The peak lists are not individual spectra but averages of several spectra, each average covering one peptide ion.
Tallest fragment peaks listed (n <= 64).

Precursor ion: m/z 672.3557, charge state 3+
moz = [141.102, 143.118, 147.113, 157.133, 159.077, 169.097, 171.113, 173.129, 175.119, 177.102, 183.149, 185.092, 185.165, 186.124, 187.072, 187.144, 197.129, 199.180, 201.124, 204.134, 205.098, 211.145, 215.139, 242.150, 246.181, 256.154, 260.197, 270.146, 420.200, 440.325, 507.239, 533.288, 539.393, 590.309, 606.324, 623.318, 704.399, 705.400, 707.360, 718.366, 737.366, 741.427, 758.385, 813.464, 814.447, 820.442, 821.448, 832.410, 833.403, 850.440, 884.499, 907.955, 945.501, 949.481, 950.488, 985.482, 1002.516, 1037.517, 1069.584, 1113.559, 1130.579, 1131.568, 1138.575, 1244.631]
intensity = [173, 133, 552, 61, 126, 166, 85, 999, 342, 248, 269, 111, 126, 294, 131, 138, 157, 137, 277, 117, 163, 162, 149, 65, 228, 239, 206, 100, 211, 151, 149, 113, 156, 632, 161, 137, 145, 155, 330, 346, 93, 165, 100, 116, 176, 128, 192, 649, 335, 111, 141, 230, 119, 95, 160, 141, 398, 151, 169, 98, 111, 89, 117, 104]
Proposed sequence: KVVIVGC[+57.0215]GAQ[+0.9840]GLNQGLNMR (confident)
Explained intensity: 32%
Bond coverage: 12 of 18
Protein match: Ketol-acid reductoisomerase (NADP(+)) (ilvC, P05793)
Species: Escherichia coli
Residues whose order the peaks leave open: K1-I4, G6-G8, N17-M18
Matched peaks: y1 (175.119) | b2-NH3 (211.145) | y3 (420.200) | b4 (440.325) | y4 (533.288) | b5 (539.393) | y5 (590.309) | y6 (718.366) | b8 (813.464) | y7 (832.410) | y7 isotope (833.403) | b9 (884.499) | y8 (945.501) | y9-NH3 (985.482) | y9 (1002.516) | y10 (1131.568)

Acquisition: Taxonomy: Escherichia coli. Which fragmentation method? HCD.